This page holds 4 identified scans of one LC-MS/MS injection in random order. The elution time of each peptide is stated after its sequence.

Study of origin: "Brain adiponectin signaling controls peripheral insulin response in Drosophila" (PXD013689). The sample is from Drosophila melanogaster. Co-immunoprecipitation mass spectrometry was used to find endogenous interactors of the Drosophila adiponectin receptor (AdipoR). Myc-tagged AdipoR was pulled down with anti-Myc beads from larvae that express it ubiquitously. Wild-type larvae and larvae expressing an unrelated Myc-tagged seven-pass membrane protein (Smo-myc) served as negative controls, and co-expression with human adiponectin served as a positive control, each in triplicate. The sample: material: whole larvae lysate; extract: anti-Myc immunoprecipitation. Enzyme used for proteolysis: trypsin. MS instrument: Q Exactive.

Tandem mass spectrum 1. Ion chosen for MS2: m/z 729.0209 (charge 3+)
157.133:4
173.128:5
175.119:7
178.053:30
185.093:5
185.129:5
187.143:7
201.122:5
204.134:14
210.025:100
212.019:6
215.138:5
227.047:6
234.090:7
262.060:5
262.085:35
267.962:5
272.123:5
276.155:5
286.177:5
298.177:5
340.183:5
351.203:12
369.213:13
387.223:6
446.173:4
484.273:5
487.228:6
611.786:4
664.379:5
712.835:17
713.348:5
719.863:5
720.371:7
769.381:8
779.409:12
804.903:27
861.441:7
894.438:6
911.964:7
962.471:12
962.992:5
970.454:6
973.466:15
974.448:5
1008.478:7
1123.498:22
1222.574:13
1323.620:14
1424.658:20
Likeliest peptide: TC(cam)TTLALTTVDNN(deam)DKANFGK
Posterior probability: 0.90
Could also be: TC(cam)TTLALTTVDN(deam)NDKANFGK (confidence 0.05)
Fragment matches, taking the likeliest candidate: y2 = 204.134 | y3 = 351.203 | y6 = 664.379 | y7 = 779.409 | y8 = 894.438 | y9 = 1008.478 | y10 = 1123.498 | y11 = 1222.574 | y11++ = 611.786 | y12 = 1323.620 | y13 = 1424.658 | y13++ = 712.835 | y14++ = 769.381 | y15++ = 804.903 | y16++ = 861.441 | y17++ = 911.964 | y18++ = 962.471 | b2 = 262.085 | b4-H2O = 446.173 | a2 = 234.090 | LA-CO internal = 157.133 | TV-CO internal = 173.128 | LA internal = 185.129 | TL-CO internal = 187.143 | TV internal = 201.122 | TL internal = 215.138 | TLA internal = 286.177 | TTLA internal = 387.223
Recorded at 95.3 min

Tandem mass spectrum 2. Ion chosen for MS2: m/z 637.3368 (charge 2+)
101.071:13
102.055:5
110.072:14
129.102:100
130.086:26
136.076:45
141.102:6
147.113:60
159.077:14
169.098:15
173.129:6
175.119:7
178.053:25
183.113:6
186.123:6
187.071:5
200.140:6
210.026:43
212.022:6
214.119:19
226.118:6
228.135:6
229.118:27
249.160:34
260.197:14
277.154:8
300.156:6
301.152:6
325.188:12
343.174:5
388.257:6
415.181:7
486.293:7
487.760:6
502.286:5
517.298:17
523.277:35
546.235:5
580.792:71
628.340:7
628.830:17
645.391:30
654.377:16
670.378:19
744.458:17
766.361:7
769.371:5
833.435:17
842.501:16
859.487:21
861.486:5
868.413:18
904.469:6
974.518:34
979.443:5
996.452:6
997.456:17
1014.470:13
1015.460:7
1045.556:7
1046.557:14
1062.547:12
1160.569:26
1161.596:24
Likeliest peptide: LN(deam)ADDVKEQIK
Posterior probability: 0.99
Fragment matches: y1 = 147.113 | y2 = 260.197 | y3 = 388.257 | y4 = 517.298 | y5 = 645.391 | y6 = 744.458 | y7 = 859.487 | y8 = 974.518 | y8++ = 487.760 | y9 = 1045.556 | y9++ = 523.277 | y10 = 1160.569 | y10++ = 580.792 | b2 = 229.118 | b3 = 300.156 | b4 = 415.181 | b9 = 1014.470 | y1-H2O = 129.102 | y1-NH3 = 130.086 | b8-H2O = 868.413 | b9-H2O = 996.452 | b9-NH3 = 997.456 | N(deam)A-CO internal = 159.077 | N(deam)A internal = 187.071 | imm. Q = 101.071 | imm. E = 102.055
Recorded at 66.6 min

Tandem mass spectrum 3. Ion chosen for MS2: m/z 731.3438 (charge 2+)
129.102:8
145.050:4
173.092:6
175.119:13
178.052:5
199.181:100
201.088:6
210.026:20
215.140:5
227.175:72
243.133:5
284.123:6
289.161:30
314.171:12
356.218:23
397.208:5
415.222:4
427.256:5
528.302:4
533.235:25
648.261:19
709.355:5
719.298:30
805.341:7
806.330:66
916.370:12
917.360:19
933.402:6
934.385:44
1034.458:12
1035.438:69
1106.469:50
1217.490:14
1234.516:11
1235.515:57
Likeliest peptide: LLEATQSADEN(deam)NR
Posterior probability: 0.85
Could also be: LLEATQSADENN(deam)R (confidence 0.10)
Fragment matches, taking the likeliest candidate: y1 = 175.119 | y2 = 289.161 | y4 = 533.235 | y5 = 648.261 | y6 = 719.298 | y7 = 806.330 | y8 = 934.385 | y9 = 1035.438 | y10 = 1106.469 | y11 = 1235.515 | b2 = 227.175 | b3 = 356.218 | b4 = 427.256 | b5 = 528.302 | y8-H2O = 916.370 | y8-NH3 = 917.360 | y11-H2O = 1217.490 | a2 = 199.181 | AT internal = 173.092 | EA internal = 201.088 | LE-CO internal = 215.140 | LE internal = 243.133 | LEA internal = 314.171 | LEAT internal = 415.222
Recorded at 53.2 min

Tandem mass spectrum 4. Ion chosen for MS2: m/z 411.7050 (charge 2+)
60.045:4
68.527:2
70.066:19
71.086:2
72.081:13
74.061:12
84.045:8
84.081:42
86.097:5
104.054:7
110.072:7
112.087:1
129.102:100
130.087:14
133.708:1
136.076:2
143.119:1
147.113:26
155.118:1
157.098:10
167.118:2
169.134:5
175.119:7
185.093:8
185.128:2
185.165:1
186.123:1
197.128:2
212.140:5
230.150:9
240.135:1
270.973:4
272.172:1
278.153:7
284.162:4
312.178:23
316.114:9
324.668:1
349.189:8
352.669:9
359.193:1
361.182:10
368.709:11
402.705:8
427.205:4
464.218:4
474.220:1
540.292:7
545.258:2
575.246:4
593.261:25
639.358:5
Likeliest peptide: TKEDAMK
Posterior probability: 0.99
Fragment matches: y1 = 147.113 | y2 = 278.153 | y3 = 349.189 | y4 = 464.218 | y5 = 593.261 | y6++ = 361.182 | b2 = 230.150 | b3 = 359.193 | b4 = 474.220 | b5 = 545.258 | y1-H2O = 129.102 | y1-NH3 = 130.087 | y5-H2O = 575.246 | y6-NH3++ = 352.669 | b2-H2O = 212.140 | a1 = 74.061 | precursor-H2O++ = 402.705 | EDA internal = 316.114 | imm. E-H2O = 84.045 | imm. K-NH3 = 84.081 | imm. M = 104.054
Recorded at 21.3 min